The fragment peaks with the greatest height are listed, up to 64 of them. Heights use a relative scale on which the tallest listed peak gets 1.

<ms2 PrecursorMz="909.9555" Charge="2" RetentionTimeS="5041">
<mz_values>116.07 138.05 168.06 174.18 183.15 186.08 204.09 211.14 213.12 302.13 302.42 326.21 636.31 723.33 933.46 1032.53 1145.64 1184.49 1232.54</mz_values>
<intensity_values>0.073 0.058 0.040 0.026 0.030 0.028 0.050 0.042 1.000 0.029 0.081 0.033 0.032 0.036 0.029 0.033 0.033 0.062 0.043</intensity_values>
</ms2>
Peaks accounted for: 116.07 y1; 213.12 y2; 326.21 y3; 302.13 b3; 1184.49 b12; 183.15 internal PL-CO; 211.14 internal PL
Putative IDs:
- TAEC(cam)PGPAQNASPLVLPP (confidence 0.90)
Modified residues: carbamidomethylation on C4
Elemental formula: C79H127N21O26S
Monoisotopic mass: 1817.8982 Da
Error: -1.0 ppm
Backbone bonds with an ion: 5 of 17
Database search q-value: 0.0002
Protein match: Fetuin-B (FETUB, Q9UGM5)
Protein positions: 365-382
Taxon: Homo sapiens
Neutral mass: 1817.896 Da
Order not shown by the fragments: T1-E3, C4-S12, P13-V15

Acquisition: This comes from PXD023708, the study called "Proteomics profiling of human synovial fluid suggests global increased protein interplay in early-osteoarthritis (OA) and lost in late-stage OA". The biological source of the sample is Homo sapiens. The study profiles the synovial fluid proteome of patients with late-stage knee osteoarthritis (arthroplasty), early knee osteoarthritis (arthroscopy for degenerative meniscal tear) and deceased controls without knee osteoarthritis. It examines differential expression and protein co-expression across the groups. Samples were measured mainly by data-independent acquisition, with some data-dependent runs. Recorded for this sample: material: synovial fluid; clinical group: knee osteoarthritis. Digest: trypsin. Tandem mass spectra were obtained on Q Exactive HF-X by means of HCD fragmentation.